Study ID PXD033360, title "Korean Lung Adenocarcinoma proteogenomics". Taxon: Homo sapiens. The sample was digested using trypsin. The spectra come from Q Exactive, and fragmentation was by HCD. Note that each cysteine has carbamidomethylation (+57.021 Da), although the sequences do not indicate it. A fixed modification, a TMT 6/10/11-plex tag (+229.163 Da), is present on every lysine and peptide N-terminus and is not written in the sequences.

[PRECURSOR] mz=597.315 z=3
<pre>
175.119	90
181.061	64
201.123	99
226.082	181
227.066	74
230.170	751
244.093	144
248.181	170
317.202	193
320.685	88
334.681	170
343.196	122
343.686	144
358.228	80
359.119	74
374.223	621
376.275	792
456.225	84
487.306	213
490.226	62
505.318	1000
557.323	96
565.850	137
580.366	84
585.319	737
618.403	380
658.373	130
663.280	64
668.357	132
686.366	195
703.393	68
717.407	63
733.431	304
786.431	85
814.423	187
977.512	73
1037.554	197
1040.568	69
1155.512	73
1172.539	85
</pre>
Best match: SGPNTQNEDIEK
Confidence: 0.99
Modifications: only the fixed ones; Elemental formula: C69[13C]8H126N18[15N]2O28; Calculated mass: 1788.9260 Da; Explained intensity: 76%; From protein: Ribosome biogenesis protein BMS1 homolog (BMS1, Q14692); Protein's organism: Homo sapiens; Precursor neutral mass: 1788.923 Da; Order not shown by the fragments: P3-N4, N7-E8
Annotation:
<pre>
175.119	90 = unassigned
181.061	64 = unassigned
201.123	99 = unassigned
226.082	181 = internal NE-H2O
227.066	74 = unassigned
230.170	751 = tag ion
244.093	144 = internal NE
248.181	170 = unassigned
317.202	193 = b1
320.685	88 = unassigned
334.681	170 = unassigned
343.196	122 = unassigned
343.686	144 = unassigned
358.228	80 = unassigned
359.119	74 = internal NED
374.223	621 = b2
376.275	792 = y1
456.225	84 = unassigned
487.306	213 = y2-H2O
490.226	62 = unassigned
505.318	1000 = y2
557.323	96 = a4
565.850	137 = unassigned
580.366	84 = unassigned
585.319	737 = b4
618.403	380 = y3
658.373	130 = a5
663.280	64 = unassigned
668.357	132 = b5-H2O
686.366	195 = b5
703.393	68 = unassigned
717.407	63 = unassigned
733.431	304 = y4
786.431	85 = a6
814.423	187 = b6
977.512	73 = unassigned
1037.554	197 = unassigned
1040.568	69 = unassigned
1155.512	73 = b9-NH3
1172.539	85 = b9
</pre>